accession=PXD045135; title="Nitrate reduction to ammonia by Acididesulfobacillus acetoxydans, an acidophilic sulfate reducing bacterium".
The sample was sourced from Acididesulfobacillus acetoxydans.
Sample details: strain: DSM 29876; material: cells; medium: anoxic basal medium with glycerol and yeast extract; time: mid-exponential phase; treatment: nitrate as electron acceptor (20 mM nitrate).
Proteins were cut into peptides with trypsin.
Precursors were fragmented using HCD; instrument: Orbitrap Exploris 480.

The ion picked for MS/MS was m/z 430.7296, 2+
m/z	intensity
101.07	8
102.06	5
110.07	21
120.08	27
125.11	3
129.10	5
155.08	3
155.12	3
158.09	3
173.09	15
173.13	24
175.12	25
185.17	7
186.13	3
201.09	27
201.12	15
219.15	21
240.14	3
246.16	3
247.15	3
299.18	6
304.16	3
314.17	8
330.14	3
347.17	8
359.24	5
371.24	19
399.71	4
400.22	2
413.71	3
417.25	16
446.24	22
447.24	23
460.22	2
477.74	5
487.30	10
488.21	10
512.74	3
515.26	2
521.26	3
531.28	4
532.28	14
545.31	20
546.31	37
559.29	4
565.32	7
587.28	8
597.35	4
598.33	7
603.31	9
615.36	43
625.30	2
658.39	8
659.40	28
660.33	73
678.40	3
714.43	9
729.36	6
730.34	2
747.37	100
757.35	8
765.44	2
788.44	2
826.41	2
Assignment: LSGADLER (high)
PTMs: none
Elemental formula: C35H61N11O14
Intensity explained: 38%
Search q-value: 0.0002
From protein: tRNA pseudouridine synthase B (truB, A0A8S0Y3X7)
Protein positions: 93-100
Observed mass: 859.445 Da
Order not fixed by the main ion series: none
Fragment ions: 102.06: immonium E, 158.09: y1-NH3, 173.13: a2, 175.12: y1, 201.12: b2, 240.14: b3-H2O, 304.16: y2, 400.22: y3-NH3, 417.25: y3, 532.28: y4, 603.31: y5, 660.33: y6, 729.36: y7-H2O, 730.34: y7-NH3, 747.37: y7
Likely co-fragmented peptide: AEIVVGDR (2+, m/z 429.74): 201.09: b2, 314.17: b3, 347.17: y3, 446.24: y4, 545.31: y5, 658.39: y6